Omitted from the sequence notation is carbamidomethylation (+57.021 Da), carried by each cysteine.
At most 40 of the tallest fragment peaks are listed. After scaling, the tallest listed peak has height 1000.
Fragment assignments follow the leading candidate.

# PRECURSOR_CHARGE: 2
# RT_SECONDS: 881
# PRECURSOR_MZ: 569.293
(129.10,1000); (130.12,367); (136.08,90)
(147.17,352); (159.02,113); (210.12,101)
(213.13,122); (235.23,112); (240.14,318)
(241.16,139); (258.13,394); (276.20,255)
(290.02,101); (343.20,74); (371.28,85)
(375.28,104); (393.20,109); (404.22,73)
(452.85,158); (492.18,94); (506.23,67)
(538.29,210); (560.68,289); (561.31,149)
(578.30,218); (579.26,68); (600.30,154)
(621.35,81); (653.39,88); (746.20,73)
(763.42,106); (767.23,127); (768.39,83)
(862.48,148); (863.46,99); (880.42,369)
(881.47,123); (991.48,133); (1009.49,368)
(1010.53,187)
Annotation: {"y1-H2O": 129.10, "y1": 147.17, "b2-NH3": 240.14, "b4-H2O(2+) or y2-H2O": 258.13, "y2": 276.20, "b3": 404.22, "b7": 862.48, "y7": 881.47, "b8": 991.48, "y8": 1009.49, "y8 isotope": 1010.53}
Call: QKFEEVTEK (confidence 95%)
Modifications: none; Intensity explained: 46%; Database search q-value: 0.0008; Order taken from the database: E4-T7

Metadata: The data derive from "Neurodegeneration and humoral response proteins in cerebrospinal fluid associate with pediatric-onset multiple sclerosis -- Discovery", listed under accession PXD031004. Sampled organism(s): Homo sapiens. Experimental condition: material: cerebrospinal fluid; time: first demyelinating attack. Digested with trypsin. Mass spectrometer: Orbitrap Fusion. Fragment masses are of low resolution, good to about 0.5 m/z.